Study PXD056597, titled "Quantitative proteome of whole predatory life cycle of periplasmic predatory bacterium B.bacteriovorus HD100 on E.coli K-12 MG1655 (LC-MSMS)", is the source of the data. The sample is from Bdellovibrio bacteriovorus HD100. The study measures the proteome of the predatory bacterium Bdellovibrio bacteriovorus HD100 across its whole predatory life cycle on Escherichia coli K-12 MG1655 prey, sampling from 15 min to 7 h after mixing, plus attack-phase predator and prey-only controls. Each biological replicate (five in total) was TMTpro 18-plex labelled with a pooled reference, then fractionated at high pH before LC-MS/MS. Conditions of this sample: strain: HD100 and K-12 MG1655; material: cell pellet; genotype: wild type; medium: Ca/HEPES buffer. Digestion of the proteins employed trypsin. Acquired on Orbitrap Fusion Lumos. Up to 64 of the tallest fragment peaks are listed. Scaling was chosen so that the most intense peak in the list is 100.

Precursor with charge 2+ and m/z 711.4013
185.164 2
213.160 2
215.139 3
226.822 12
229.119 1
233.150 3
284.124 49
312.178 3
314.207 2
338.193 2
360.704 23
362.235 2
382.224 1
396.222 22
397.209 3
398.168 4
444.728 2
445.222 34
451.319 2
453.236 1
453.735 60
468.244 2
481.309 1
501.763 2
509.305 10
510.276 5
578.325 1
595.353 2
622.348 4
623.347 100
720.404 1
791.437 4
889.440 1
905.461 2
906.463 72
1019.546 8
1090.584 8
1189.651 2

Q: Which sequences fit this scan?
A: [TMTpro]-GFNPADLAVLT, 0.99

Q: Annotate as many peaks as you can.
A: 233.150 y2 +LT; 362.235 b1 +[TMTpro]-G; 509.305 b2 +F; 623.347 b3 +N; 720.404 b4 +P; 791.437 b5 +A; 906.463 b6 +D; 1019.546 b7 +L; 1090.584 b8 +A; 1189.651 b9 +V; 215.139 y2-18; 314.207 y3-18; 889.440 b6-17; 481.309 a2; 595.353 a3; 185.164 int VL-28; 213.160 int VL; 229.119 int DL; 284.124 int PAD; 397.209 int PADL; 398.168 int NPAD; 468.244 int PADLA

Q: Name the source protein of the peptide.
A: FMN oxidoreductase (Bd2664, Q6MJV4), residues 346 to 356.